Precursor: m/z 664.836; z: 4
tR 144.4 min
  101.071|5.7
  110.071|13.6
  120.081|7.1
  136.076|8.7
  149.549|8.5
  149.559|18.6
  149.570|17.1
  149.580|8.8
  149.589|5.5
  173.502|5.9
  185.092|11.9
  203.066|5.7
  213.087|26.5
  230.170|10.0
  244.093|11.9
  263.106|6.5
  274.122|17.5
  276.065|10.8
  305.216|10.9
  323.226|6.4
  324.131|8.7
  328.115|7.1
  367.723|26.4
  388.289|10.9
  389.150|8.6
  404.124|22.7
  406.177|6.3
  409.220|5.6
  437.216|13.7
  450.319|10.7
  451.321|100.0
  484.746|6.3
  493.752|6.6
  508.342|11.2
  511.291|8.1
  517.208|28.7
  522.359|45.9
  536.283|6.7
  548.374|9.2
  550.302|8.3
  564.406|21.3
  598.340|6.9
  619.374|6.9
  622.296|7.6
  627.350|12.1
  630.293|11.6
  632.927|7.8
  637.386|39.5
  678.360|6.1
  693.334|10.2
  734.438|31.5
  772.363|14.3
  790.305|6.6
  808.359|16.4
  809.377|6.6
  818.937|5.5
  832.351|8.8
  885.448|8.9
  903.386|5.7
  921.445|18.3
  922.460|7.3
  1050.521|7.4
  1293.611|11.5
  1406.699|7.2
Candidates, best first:
#1 IC[Carbamidomethyl]DQISDAVLDAHLQQDPDAK[TMTpro] [firm]
Modifications: carbamidomethylation on C2 and a TMTpro tag on K21; Calculated mass: 2655.3135 Da; Share of listed intensity explained: 57%; Bonds covered: 11 of 20; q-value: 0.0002; Protein match: S-adenosylmethionine synthase isoform type-2 (Mat2a, Q3THS6); Organism: Mus musculus; Measured neutral mass: 2655.315 Da
Ions assigned:
imm Q: 101.071
imm H: 110.071
internal DP-CO: 185.092
internal SD: 203.066
internal DP: 213.087
internal DQ: 244.093
b2: 274.122
internal C[Carbamidomethyl]D: 276.065
whole tag: 305.216
internal DAH: 324.131
internal DPD: 328.115
y4^2: 367.723
b3: 389.150
internal C[Carbamidomethyl]DQ: 404.124
internal LDAH: 437.216
y1: 451.321
b4: 517.208
y2: 522.359
y3-H2O: 619.374
b5: 630.293
y3: 637.386
y9^2: 678.360
y4: 734.438
y12-H2O^2: 818.937
b7: 832.351
b8: 903.386

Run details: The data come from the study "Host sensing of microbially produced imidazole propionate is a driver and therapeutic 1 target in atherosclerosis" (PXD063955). The sample was sourced from Mus musculus. Proteins were cut into peptides with trypsin. The spectra come from Orbitrap Fusion, and fragmentation was by HCD.